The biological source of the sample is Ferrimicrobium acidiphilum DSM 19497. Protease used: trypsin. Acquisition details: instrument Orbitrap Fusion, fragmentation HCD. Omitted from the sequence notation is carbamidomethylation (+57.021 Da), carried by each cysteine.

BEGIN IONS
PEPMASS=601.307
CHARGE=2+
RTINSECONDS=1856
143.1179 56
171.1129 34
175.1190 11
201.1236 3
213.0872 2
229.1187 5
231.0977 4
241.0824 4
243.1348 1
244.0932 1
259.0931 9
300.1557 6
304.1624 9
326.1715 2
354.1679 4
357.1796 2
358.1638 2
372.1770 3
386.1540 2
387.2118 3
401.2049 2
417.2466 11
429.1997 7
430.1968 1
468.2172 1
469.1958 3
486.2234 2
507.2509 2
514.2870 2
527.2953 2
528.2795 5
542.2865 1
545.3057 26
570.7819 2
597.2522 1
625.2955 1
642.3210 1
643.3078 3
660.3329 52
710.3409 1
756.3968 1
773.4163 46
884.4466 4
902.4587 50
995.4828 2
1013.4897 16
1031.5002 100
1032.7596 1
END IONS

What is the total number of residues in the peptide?
10 residues.

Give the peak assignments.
{"y1": 175.1190, "y2": 304.1624, "y3": 417.2466, "y4": 545.3057, "y5": 660.3329, "y6": 773.4163, "y6^2": 387.2118, "y7": 902.4587, "y8": 1031.5002, "b2": 171.1129, "b3": 300.1557, "b4": 429.1997, "b5": 542.2865, "y4-H2O": 527.2953, "y4-NH3": 528.2795, "y5-H2O": 642.3210, "y5-NH3": 643.3078, "y6-NH3": 756.3968, "y7-H2O": 884.4466, "y8-H2O": 1013.4897, "y8-H2O^2": 507.2509, "a2": 143.1179, "a4": 401.2049, "a5": 514.2870, "internal-VE-CO": 201.1236, "internal-VE": 229.1187, "internal-EE-CO": 231.0977, "internal-EE-H2O": 241.0824, "internal-EL": 243.1348, "internal-DQ": 244.0932, "internal-EE": 259.0931, "internal-EEL-H2O": 354.1679, "internal-LDQ": 357.1796, "internal-VEE": 358.1638, "internal-EEL": 372.1770, "internal-ELDQ": 486.2234}

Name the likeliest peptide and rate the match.
AVEELDQLER
Match confidence: confident

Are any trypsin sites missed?
Zero.